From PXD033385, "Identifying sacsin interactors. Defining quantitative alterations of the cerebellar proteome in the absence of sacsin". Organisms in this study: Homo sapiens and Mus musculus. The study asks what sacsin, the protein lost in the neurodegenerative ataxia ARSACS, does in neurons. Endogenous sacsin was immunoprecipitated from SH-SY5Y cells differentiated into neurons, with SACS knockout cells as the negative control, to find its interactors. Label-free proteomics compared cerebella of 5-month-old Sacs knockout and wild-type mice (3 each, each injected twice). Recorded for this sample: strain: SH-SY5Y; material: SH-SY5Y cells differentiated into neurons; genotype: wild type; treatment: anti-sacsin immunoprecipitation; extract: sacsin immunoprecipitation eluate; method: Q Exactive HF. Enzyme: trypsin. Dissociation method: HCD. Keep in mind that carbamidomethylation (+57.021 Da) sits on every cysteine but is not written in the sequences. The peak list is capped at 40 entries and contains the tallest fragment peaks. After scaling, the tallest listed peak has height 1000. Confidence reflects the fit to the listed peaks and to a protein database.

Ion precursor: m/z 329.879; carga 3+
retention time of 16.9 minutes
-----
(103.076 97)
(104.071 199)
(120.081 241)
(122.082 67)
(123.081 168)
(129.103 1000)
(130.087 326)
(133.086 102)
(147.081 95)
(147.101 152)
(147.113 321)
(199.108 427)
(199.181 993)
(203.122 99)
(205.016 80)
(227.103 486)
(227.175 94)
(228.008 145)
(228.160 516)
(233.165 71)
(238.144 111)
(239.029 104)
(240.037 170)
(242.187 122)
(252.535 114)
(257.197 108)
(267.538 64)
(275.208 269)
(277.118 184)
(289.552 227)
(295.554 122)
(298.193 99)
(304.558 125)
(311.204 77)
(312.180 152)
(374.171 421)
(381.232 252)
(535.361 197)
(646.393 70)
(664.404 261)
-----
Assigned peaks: 147.11: y1+ +K, 275.21: y2+ +K, 535.36: y4+ +FI, 664.40: y5+ +E, 381.23: y6++ +P, 227.18: b2+ +LI, 129.10: y1-H2O+, 130.09: y1-NH3+, 257.20: y2-H2O+, 646.39: y5-H2O+, 199.18: a2+, 374.17: int(PEF), 120.08: immonium F
Candidate: LIPEFIKK [firm]
Modifications: none; Formula: C49H82N10O11; Calculated monoisotopic mass: 986.6165 Da; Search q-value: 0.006; Measured neutral mass: 986.615 Da